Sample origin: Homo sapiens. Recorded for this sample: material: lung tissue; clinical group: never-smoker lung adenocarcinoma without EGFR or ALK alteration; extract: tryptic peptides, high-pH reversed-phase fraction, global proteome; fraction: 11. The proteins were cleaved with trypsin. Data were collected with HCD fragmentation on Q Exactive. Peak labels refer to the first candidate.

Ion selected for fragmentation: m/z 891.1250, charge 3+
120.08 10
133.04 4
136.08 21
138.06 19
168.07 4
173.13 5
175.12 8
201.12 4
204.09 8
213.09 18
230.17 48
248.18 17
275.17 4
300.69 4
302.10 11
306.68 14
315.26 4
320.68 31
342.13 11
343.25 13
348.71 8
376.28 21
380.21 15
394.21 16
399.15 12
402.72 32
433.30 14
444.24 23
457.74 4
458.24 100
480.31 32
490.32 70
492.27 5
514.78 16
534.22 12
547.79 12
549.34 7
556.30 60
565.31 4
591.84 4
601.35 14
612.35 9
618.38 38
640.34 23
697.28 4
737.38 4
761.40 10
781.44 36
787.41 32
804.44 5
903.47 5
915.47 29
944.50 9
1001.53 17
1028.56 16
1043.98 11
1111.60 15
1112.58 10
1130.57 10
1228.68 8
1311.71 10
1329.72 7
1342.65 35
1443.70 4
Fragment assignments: 120.08 imm F | 133.04 imm C(cam) | 136.08 imm Y | 173.13 internal TV-CO | 201.12 internal TV | 213.09 internal PD | 230.17 cleaved tag | 302.10 internal DEG | 315.26 a1 | 320.68 b3²⁺ | 342.13 internal PDE | 343.25 b1 | 376.28 y1 | 394.21 b4²⁺ | 399.15 internal PDEG | 433.30 y2 | 458.24 b5²⁺ | 480.31 b2 | 490.32 y3 | 514.78 b6²⁺ | 556.30 b7-H2O²⁺ | 565.31 b7²⁺ | 601.35 y4-NH3 | 612.35 a3 | 618.38 y4 | 640.34 b3 | 781.44 y5 | 787.41 b4 | 915.47 b5 | 944.50 y6 | 1001.53 y7 | 1028.56 b6 | 1111.60 b7-H2O | 1112.58 b7-NH3 | 1130.57 y8 | 1228.68 b8 | 1311.71 b9-H2O | 1329.72 b9 | 1342.65 y10 | 1443.70 y11
Possible peptides:
* [+229.1629]-LHC[+57.0215]FQLTVTPDEGYYQGGK[+229.1629]	firm, 99%
PTMs: a TMT 6/10/11-plex tag on the N-terminus, carbamidomethylation on C3 and a TMT 6/10/11-plex tag on K19
Precursor error: +0.5 ppm
Cleavages seen: 17 of 18
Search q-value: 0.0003
Measured neutral mass: 2670.353 Da
Order taken from the database: P10-D11